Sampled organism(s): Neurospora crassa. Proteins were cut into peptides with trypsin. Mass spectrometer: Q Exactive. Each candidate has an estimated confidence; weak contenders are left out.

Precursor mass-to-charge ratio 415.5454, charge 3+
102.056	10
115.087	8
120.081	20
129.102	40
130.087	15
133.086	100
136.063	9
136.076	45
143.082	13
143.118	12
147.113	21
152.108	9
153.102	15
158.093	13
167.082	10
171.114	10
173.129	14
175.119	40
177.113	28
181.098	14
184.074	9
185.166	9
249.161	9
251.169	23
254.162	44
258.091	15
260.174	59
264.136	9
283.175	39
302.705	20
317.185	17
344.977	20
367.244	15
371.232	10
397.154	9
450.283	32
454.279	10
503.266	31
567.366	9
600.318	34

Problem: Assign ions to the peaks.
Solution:
* 254.162 = b2
* 129.102 = y1-H2O
* 175.119 = b3-H2O++
* 600.318 = y5
* 450.283 = b4-H3PO4
* 503.266 = y4
* 147.113 = y1
* 130.087 = y1-NH3
* 367.244 = b3

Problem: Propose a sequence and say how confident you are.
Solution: RPIT[+79.9663]PPPC[+57.0215]VK
Posterior probability: 0.99